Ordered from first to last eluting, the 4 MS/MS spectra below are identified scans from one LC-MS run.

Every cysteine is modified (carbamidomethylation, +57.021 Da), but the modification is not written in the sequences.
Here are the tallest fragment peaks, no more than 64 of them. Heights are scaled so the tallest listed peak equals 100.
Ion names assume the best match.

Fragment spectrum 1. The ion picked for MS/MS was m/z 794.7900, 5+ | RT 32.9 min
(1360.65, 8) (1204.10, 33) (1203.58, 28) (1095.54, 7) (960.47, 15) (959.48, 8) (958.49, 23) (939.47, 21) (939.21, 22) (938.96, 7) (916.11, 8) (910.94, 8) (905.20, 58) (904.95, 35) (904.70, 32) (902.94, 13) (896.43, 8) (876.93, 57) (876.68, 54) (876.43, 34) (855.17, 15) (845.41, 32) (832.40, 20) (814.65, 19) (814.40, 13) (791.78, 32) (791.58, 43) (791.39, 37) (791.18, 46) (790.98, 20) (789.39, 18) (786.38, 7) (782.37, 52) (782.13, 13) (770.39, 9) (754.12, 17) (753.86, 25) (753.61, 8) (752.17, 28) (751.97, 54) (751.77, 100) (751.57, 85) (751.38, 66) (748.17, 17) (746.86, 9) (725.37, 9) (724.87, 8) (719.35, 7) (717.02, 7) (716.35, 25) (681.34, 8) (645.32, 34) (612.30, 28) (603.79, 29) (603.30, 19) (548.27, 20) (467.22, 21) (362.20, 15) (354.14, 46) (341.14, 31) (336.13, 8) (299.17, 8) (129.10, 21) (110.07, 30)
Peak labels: 362.20 -> y3 +QSK, 548.27 -> y5 +AD, 645.32 -> y6 +P, 716.35 -> y7 +A, 845.41 -> y8 +E, 958.49 -> y9 +L, 1095.54 -> y10 +H, 612.30 -> y11(2+) +Q, 782.37 -> y14(2+) +PQD, 896.43 -> y16(2+) +EV, 960.47 -> y17(2+) +K, 717.02 -> y19(3+) +TQ, 751.38 -> y33(5+), 354.14 -> b3 +SEH, 467.22 -> b4 +L, 724.87 -> b13(2+), 789.39 -> b14(2+) +E, 910.94 -> b16(2+) +NE, 1203.58 -> b21(2+), 916.11 -> b24(3+) +PQD, 129.10 -> y1-H2O, 603.30 -> y11-H2O(2+), 603.79 -> y11-NH3(2+), 336.13 -> b3-H2O, 790.98 -> p-H2O(5+), 791.18 -> p-NH3(5+), 341.14 -> int. PQD, 719.35 -> int. PQDQHL, 110.07 -> Imm-H, 725.37 -> b13(2+) 13C, 751.57 -> y33(5+) 13C, 751.77 -> y33(5+) 13C2, 751.97 -> y33(5+) 13C3, 791.39 -> p-NH3(5+) 13C
Possible sequences:
- SEHLSVRPQTALEENETQKEVPQDQHLEAPADQSK via the M+1 peak (0.85)
- anything else (0.15)
PTMs: none
Share of listed intensity explained: 59%

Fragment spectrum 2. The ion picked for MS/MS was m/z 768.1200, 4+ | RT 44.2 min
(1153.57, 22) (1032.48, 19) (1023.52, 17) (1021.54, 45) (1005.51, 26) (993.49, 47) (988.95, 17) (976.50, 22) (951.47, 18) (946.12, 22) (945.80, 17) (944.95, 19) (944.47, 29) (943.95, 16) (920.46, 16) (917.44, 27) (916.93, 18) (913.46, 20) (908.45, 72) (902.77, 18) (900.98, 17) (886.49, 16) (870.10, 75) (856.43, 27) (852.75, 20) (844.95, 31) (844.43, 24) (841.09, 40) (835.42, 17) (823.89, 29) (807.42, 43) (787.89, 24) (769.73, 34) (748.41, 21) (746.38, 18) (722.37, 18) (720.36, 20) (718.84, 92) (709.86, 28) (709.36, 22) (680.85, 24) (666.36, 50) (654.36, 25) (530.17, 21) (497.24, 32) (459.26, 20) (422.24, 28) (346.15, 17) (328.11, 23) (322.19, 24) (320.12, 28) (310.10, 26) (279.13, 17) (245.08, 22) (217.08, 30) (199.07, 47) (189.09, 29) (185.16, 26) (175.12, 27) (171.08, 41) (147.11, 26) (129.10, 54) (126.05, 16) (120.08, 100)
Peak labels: 147.11 -> y1 +K, 654.36 -> y5, 856.43 -> y7 +SD, 993.49 -> y8 +H, 497.24 -> y8(2+), 666.36 -> y11(2+) +PLK, 787.89 -> y13(2+) +NE, 844.43 -> y14(2+) +L, 900.98 -> y15(2+) +I, 807.42 -> y20(3+), 841.09 -> y21(3+) +T, 870.10 -> y22(3+) +S, 908.45 -> y23(3+) +D, 951.47 -> y24(3+) +E, 217.08 -> b2 +ES, 129.10 -> y1-H2O, 722.37 -> y12-NH3(2+), 835.42 -> y14-H2O(2+), 199.07 -> b2-H2O, 328.11 -> b3-H2O, 530.17 -> b5-H2O, 189.09 -> a2, 245.08 -> int. ED, 120.08 -> Imm-F
Possible sequences:
- ESEDSTDFNDKILNEPLKHSDFFNVK via the M+1 peak (0.85)
- anything else (0.15)
PTMs: none
Share of listed intensity explained: 47%

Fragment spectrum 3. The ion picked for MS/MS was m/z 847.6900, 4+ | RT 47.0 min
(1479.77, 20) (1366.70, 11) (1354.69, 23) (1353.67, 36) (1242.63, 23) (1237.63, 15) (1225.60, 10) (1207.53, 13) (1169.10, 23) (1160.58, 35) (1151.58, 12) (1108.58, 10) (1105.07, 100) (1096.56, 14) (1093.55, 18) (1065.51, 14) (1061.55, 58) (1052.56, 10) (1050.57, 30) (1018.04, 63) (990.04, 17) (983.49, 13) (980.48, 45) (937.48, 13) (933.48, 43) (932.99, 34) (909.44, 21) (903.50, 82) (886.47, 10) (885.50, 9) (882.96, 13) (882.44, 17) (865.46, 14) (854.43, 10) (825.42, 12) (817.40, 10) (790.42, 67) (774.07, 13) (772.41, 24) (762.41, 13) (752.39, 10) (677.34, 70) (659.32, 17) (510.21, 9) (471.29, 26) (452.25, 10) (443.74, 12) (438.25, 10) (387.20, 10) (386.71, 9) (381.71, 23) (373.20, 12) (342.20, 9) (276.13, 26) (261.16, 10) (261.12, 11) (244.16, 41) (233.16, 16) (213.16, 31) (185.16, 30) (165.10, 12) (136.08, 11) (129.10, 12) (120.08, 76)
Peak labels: 244.16 -> y2 +PK, 752.39 -> y6, 1108.58 -> y9 +KDI, 1237.63 -> y10 +E, 1366.70 -> y11 +E, 1479.77 -> y12 +I, 932.99 -> y16(2+), 1018.04 -> y18(2+) +GL, 1061.55 -> y19(2+) +S, 1105.07 -> y20(2+) +S, 1169.10 -> y21(2+) +Q, 1242.63 -> y22(2+) +F, 677.34 -> b7, 790.42 -> b8 +I, 903.50 -> b9 +L, 452.25 -> b9(2+), 1050.57 -> b10 +F, 129.10 -> y1-H2O, 1052.56 -> y19-H2O(2+), 1096.56 -> y20-NH3(2+), 1160.58 -> y21-NH3(2+), 659.32 -> b7-H2O, 772.41 -> b8-H2O, 386.71 -> b8-H2O(2+), 387.20 -> b8-NH3(2+), 885.50 -> b9-H2O, 886.47 -> b9-NH3, 443.74 -> b9-NH3(2+), 233.16 -> int. LF-CO, 261.16 -> int. LF, 276.13 -> int. FQ, 120.08 -> Imm-F, 933.48 -> y16(2+) 13C
Possible sequences:
- GPHLANSILFQSSGLTNGIIEEKDIHEELPK via the M+1 peak (0.85)
- anything else (0.15)
PTMs: none
Share of listed intensity explained: 66%

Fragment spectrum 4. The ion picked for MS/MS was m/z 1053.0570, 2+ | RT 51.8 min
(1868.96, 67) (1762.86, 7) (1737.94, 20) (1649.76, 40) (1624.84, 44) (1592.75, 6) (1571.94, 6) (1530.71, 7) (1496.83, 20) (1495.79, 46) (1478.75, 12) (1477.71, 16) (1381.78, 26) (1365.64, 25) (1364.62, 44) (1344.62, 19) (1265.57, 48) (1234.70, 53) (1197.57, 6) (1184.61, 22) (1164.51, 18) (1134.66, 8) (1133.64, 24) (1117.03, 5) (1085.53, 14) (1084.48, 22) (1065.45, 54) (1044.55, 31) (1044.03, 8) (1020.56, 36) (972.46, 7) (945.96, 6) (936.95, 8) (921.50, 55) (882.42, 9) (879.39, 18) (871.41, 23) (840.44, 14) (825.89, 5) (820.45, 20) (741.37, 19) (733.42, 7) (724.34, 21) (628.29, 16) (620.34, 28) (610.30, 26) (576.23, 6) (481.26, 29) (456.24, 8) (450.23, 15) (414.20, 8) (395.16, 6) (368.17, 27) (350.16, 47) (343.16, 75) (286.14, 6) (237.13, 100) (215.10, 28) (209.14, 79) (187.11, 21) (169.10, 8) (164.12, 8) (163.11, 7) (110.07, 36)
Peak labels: 450.23 -> y4, 620.34 -> y6 +GL, 733.42 -> y7 +L, 820.45 -> y8 +S, 921.50 -> y9 +T, 1020.56 -> y10 +V, 1133.64 -> y11 +L, 1234.70 -> y12 +T, 1381.78 -> y13 +F, 1495.79 -> y14 +N, 1624.84 -> y15 +E, 1737.94 -> y16 +L, 1868.96 -> y17 +M, 237.13 -> b2 +HV, 368.17 -> b3 +M, 481.26 -> b4 +L, 610.30 -> b5 +E, 724.34 -> b6 +N, 871.41 -> b7 +F, 972.46 -> b8 +T, 1085.53 -> b9 +L, 1184.61 -> b10 +V, 350.16 -> b3-H2O, 209.14 -> a2, 1044.55 -> p-NH3(2+), 110.07 -> Imm-H
Possible sequences:
- HVMLENFTLVTSLGLSTSR (0.99)
PTMs: none
Share of listed intensity explained: 58%

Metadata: The analysed material came from Homo sapiens. The digest was prepared with trypsin. Spectra were acquired by HCD fragmentation.